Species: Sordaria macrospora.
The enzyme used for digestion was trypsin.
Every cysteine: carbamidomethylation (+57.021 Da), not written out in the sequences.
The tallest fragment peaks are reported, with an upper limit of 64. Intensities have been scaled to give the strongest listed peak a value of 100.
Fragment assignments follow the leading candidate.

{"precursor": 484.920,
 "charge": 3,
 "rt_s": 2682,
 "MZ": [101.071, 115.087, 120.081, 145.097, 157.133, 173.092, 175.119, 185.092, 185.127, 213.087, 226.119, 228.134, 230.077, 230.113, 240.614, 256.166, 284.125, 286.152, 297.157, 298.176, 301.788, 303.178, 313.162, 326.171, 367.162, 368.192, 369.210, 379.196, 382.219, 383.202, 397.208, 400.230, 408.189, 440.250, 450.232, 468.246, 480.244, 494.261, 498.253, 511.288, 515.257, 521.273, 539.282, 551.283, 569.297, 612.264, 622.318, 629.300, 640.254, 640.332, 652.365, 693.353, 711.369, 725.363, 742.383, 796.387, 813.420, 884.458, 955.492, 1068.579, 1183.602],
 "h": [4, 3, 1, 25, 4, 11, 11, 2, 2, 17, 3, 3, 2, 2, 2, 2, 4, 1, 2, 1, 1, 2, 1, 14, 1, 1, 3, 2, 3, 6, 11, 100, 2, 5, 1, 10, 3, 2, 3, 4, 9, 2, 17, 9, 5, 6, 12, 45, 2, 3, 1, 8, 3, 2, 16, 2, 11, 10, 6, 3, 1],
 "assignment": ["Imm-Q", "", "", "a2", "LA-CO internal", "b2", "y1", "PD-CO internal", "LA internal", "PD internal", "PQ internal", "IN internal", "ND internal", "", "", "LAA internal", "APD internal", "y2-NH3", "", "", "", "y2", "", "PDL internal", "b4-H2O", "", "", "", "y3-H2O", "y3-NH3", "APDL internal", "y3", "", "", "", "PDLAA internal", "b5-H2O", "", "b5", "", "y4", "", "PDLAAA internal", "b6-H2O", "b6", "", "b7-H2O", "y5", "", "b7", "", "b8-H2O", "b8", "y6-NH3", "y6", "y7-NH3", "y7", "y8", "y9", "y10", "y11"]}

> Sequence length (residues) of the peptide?
The peptide has 14 residues.

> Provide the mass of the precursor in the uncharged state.
1451.738 Da, where the mass equals 3 times (m/z − 1.00728).

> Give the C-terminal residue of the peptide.
That is arginine (R).

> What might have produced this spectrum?
TAPDLAAAINDPQR
Chance of being right: 99%
Runners-up: none found

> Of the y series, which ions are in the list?
y1, y2, y3, y4, y5, y6, y7, y8, y9, y10 and y11.

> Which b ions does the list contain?
b2, b5, b6, b7 and b8.